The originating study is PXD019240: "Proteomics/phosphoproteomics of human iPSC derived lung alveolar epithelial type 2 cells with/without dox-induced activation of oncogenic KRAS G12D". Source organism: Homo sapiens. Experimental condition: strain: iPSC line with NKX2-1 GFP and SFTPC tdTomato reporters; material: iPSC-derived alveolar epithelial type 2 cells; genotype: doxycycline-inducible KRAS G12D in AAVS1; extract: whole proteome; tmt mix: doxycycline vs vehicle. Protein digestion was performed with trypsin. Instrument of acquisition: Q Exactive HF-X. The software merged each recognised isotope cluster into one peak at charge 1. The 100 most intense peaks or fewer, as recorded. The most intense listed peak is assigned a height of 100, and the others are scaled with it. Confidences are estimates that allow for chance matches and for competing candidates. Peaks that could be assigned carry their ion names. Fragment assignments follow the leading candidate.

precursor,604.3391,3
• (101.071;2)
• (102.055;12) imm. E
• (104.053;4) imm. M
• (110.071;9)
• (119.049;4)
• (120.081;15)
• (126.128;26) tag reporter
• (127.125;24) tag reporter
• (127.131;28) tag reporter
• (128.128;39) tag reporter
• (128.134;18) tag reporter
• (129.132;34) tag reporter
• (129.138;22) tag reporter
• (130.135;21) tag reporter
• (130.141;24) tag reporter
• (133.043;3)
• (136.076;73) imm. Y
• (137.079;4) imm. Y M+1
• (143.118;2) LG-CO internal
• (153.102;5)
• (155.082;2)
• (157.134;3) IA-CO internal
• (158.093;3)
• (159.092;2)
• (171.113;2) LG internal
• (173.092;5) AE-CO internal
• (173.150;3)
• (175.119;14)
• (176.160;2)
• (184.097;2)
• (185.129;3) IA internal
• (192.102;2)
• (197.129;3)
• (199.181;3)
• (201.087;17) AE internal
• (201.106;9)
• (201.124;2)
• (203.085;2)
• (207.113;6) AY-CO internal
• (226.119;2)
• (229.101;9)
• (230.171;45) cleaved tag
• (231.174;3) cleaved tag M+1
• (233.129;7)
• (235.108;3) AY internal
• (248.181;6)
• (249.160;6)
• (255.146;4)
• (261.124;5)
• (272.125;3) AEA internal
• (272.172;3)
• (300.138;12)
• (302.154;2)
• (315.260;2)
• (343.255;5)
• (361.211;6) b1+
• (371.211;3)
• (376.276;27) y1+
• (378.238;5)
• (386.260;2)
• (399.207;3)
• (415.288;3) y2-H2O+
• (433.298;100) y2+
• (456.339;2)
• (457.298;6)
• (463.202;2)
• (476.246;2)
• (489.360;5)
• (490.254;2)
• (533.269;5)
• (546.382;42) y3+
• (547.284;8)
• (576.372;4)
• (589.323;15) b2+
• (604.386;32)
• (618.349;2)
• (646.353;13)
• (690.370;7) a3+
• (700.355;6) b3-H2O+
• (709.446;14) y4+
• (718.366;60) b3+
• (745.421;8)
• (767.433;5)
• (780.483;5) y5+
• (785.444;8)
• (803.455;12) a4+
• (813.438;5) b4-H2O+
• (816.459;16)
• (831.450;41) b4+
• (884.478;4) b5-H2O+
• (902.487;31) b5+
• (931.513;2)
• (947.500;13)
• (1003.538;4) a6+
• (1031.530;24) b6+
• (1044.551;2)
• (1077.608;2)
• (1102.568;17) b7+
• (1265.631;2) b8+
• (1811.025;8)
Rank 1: [+229.1629]-MK[+100.0160]EIAEAYLGK[+229.1629] [good, 90%]
Mods: a TMT 6/10/11-plex tag on the N-terminus, succinylation on K2 and a TMT 6/10/11-plex tag on K11
Calculated mass: 1809.9952 Da
Bonds covered: 10 of 10
Observed mass: 1809.995 Da
Stretches of unproven order: none